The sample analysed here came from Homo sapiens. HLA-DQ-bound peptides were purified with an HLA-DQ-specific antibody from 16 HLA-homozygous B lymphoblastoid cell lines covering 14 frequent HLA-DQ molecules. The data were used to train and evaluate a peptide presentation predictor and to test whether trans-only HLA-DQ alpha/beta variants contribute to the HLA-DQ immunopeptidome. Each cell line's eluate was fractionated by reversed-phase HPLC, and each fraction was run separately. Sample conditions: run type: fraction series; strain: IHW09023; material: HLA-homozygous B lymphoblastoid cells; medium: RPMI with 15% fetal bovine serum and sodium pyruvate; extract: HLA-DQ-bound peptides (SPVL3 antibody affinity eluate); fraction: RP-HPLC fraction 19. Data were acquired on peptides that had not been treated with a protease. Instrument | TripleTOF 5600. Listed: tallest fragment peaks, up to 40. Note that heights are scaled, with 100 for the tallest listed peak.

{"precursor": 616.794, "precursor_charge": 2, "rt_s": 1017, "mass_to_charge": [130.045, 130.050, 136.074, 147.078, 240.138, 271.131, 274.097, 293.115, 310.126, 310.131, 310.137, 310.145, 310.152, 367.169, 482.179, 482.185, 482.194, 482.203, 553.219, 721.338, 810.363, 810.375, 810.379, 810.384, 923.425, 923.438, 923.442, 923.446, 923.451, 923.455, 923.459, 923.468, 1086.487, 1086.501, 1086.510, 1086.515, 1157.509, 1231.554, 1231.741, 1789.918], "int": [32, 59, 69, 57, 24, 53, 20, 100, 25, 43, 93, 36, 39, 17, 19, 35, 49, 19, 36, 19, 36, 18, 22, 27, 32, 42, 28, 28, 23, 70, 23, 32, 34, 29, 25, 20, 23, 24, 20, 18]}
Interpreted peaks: y1-NH3 (130.05); Imm-Y (136.07); y1 (147.08); int APA (240.14); y2-NH3 (293.12); y2 (310.14); b5-H2O (482.19); b9 (810.36); b10 (923.45); b11 (1086.51)
Top hit: EPSADAPAALYQ
Match confidence: 90%
Modifications: none
Theoretical neutral mass: 1231.5721 Da
Bond coverage: 3 of 11
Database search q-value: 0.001
Protein match: Integral membrane protein 2B (ITM2B, Q9Y287)
Position in protein: 102-113
Taxon: Homo sapiens
Observed mass: 1231.573 Da
Order not shown by the fragments: E1-A9